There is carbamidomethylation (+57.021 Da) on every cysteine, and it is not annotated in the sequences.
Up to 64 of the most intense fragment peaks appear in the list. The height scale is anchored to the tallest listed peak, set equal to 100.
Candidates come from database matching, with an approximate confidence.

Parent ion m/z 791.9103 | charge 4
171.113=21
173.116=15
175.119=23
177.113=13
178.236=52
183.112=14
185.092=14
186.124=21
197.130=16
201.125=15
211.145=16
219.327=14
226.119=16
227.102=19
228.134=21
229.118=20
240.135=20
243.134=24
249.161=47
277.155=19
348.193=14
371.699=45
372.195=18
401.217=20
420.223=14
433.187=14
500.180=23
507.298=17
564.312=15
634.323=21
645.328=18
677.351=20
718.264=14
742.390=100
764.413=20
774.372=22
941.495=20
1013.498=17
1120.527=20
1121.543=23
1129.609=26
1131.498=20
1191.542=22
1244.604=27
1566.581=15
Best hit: AVEYLTLSSVASTDVLATVLEEMPPFPER, probability 90%
Modified residues: none | Chemical formula: C142H226N32O47S | Theoretical neutral mass: 3163.5999 Da | Precursor error: +3.9 ppm | Cleavages seen: 8 of 28 | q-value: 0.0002 | Species: Mus musculus | Order not fixed by the main ion series: A1-V2, E3-T6, L7-V19, E21-M23, P25-F26, P27-E28
Peak assignments: [(175.119, "y1 +R"), (401.217, "y3 +PE"), (645.328, "y5 +PF"), (742.390, "y6 +P"), (371.699, "y6++"), (1131.498, "y9 +EEM"), (1244.604, "y10 +L"), (171.113, "b2 +AV"), (677.351, "b6")]

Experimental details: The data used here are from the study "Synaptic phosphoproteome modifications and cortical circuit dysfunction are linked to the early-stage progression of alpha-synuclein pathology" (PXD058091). The sample comes from Mus musculus. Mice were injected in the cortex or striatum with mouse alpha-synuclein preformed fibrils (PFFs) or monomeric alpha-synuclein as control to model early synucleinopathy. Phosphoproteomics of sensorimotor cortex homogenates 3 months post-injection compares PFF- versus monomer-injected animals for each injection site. Recorded for this sample: strain: C57; material: sensorimotor cortex homogenate; treatment: monomeric alpha-synuclein (control); time: 3 months post-injection; extract: phosphopeptide enrichment (PolyMAC). The sample was digested using trypsin. Instrument = Orbitrap Fusion Lumos; fragmentation = HCD.